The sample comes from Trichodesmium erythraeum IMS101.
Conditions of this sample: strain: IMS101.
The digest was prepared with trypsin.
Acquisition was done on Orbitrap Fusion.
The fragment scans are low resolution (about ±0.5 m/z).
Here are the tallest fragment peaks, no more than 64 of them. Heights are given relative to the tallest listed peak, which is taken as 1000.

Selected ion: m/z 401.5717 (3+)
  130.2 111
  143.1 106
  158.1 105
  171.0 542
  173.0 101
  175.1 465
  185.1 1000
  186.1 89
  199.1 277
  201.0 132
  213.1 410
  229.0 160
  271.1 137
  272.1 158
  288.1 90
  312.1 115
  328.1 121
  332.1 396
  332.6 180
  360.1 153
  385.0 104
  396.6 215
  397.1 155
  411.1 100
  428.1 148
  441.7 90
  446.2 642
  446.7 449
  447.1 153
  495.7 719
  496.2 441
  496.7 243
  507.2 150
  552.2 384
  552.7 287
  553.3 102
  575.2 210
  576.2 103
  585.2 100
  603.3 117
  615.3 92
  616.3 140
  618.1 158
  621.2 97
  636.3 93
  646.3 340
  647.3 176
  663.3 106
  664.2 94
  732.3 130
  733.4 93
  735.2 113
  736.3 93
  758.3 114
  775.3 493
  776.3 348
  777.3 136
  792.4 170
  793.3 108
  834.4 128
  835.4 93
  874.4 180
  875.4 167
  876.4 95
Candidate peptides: {"VLVVEAFNRR": "99%"}
Mods: none | Chemical formula: C54H91N17O14 | Monoisotopic mass: 1201.6931 Da | Precursor error: +0.1 ppm | Intensity explained: 37% | Bond coverage: 7 of 9 | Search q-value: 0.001 | Protein: Transketolase-like (Tery_0721, Q118C1) | Protein's organism: Trichodesmium erythraeum | Peptide ends: one end was not made by the enzyme
Assigned peaks:
175.1,y1
663.3,y5
332.1,y5²⁺
792.4,y6
396.6,y6²⁺
446.2,y7²⁺
495.7,y8²⁺
552.2,y9²⁺
213.1,b2
312.1,b3
758.3,b7
158.1,y1-NH3
185.1,a2
793.3,y6 isotope